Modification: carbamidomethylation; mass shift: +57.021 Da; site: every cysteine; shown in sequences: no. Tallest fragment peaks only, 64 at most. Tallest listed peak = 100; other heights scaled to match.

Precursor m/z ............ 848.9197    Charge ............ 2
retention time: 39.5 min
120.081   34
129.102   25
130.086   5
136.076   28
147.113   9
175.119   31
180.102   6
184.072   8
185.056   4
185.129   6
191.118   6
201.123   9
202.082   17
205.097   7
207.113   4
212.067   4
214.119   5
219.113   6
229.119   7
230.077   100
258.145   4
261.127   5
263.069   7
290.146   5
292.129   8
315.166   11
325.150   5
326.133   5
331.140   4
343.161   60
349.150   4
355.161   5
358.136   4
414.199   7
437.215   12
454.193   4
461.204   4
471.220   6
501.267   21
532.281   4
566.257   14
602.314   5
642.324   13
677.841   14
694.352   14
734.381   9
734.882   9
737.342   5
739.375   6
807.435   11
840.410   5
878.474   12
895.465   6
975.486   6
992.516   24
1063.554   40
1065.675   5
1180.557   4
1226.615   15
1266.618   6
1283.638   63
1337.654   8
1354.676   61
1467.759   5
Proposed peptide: NDIAGYANALKEFDR [secure]
Modified residues: none; Molecular formula: C74H113N21O25; Mass error: +1.9 ppm; Taxon: Acetivibrio thermocellus
Explained peaks:
immonium F: 120.08
immonium Y: 136.08
y1: 175.12
internal IA: 185.13
internal DI-CO: 201.12
a2: 202.08
b2-H2O: 212.07
internal DI: 229.12
b2: 230.08
internal KE: 258.15
y2: 290.15
internal AGY: 292.13
a3: 315.17
b3-H2O: 325.15
b3-NH3: 326.13
b3: 343.16
internal YAN: 349.15
b4: 414.20
y3: 437.22
b5-NH3: 454.19
b5: 471.22
y9^2+: 532.28
y4: 566.26
y11^2+: 642.32
y12^2+: 677.84
y5: 694.35
y13^2+: 734.38
y13^2+ 13C: 734.88
y6: 807.44
precursor-NH3^2+: 840.41
y7: 878.47
y8-NH3: 975.49
y8: 992.52
y9: 1063.55
y10: 1226.62
y11-NH3: 1266.62
y11: 1283.64
y12-NH3: 1337.65
y12: 1354.68
y13: 1467.76

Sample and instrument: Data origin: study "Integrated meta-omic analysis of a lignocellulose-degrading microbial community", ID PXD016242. Digest: trypsin. Data were collected with HCD fragmentation on Q Exactive.